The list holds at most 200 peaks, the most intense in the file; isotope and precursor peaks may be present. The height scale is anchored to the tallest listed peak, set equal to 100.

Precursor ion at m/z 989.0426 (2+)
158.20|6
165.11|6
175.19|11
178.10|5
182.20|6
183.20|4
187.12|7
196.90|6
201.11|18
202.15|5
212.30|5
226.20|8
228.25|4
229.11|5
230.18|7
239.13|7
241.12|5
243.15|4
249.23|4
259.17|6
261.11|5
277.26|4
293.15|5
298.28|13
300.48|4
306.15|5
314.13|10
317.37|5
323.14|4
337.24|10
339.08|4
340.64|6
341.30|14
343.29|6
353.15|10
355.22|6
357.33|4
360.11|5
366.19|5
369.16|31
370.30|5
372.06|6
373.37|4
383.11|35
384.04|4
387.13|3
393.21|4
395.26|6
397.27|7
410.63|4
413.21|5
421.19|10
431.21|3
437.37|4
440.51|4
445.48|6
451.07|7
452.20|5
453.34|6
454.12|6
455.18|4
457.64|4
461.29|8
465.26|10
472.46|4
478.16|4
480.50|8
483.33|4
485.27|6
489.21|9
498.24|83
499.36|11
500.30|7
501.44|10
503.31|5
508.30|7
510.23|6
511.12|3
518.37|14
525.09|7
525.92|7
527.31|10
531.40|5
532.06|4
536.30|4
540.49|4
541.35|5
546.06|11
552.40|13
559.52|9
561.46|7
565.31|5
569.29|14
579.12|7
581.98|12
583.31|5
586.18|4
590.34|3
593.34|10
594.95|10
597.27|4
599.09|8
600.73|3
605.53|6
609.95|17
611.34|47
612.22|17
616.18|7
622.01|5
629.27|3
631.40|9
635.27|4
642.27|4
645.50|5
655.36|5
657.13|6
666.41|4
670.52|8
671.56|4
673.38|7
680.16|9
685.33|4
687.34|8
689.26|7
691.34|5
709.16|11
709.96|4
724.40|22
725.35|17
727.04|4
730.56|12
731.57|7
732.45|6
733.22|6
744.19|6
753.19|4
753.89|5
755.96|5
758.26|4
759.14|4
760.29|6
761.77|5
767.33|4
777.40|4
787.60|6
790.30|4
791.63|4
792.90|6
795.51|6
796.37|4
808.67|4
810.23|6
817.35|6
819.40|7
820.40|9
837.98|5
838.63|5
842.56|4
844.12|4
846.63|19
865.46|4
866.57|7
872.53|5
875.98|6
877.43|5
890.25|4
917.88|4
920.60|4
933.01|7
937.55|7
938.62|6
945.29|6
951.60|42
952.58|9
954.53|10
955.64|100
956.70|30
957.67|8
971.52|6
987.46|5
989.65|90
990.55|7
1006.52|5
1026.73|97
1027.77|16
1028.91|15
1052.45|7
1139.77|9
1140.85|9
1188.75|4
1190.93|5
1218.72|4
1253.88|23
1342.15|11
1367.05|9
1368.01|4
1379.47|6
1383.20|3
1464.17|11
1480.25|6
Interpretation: [Gln->pyro-Glu]-QSVAELLNIAPGAVLNTQR
Match probability: 0.99
Modifications: cyclisation to pyroglutamate on the N-terminus
Elemental formula: C86H145N25O28
Monoisotopic mass: 1976.0691 Da
Explained intensity: 36%
Backbone bonds with an ion: 12 of 18
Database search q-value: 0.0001
Protein match: Outer membrane protein (DR_0379, Q9RXD5)
Fragment matches:
175.19	y1 +R
518.37	y4 +NTQ
631.40	y5 +L
730.56	y6 +V
955.64	y9 +PGA
1026.73	y10 +A
1139.77	y11 +I
1253.88	y12 +N
1367.05	y13 +L
298.28	b3 +[Gln->pyro-Glu]-QSV
369.16	b4 +A
498.24	b5 +E
611.34	b6 +L
724.40	b7 +L
838.63	b8 +N
951.60	b9 +I
182.20	b2-NH3
593.34	b6-H2O
820.40	b8-H2O
341.30	a4
370.30	b4 isotope
499.36	b5 isotope
612.22	b6 isotope
731.57	y6 isotope
952.58	b9 isotope
956.70	y9 isotope
1027.77	y10 isotope
1368.01	y13 isotope

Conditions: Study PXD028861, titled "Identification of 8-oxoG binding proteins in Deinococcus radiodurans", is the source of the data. The sample derives from Deinococcus radiodurans R1 = ATCC 13939 = DSM 20539. The sample: strain: R1 (ATCC 13939); material: whole-cell lysate; genotype: wild type; treatment: 8-oxoG-modified RNA bait; medium: TGY; time: harvested at OD600 0.8; extract: RNA affinity pull-down eluate. Digestion enzyme: trypsin. Frag. method: HCD. Fragments were measured at unit resolution, so match them within 0.5 m/z.